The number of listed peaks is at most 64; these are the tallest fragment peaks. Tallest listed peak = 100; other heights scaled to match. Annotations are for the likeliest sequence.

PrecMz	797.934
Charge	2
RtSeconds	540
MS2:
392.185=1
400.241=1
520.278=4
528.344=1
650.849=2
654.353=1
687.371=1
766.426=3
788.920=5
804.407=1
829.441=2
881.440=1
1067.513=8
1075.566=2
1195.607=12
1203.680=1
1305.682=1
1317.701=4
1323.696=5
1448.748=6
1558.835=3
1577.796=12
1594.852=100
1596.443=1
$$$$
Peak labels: 520.278 [y4], 528.344 [b5], 650.849 [b12-NH3^2], 766.426 [y6], 788.920 [parent-H2O^2], 829.441 [b8], 881.440 [y7], 1067.513 [y9], 1075.566 [b10], 1195.607 [y10], 1203.680 [b11], 1305.682 [y11-H2O], 1317.701 [b12], 1323.696 [y11], 1448.748 [b13], 1594.852 [parent]
Best hit: ASIKKGEDFVKNMK
Assignment confidence: very high, 99%
Modified residues: none; Elemental formula: C70H119N19O21S; Share of listed intensity explained: 88%; Cleavages seen: 9 of 13; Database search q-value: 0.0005; Protein match: Malate dehydrogenase, mitochondrial (Mdh2, P08249); Residues: 325-338; Species: Mus musculus; Measured neutral mass: 1593.853 Da; Residues whose order the peaks leave open: A1-I3, G6-E7, F9-V10

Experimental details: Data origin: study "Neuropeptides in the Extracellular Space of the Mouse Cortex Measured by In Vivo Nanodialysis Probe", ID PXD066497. The sample derives from Mus musculus. Undigested sample; no protease applied. Spectrometer: timsTOF Pro.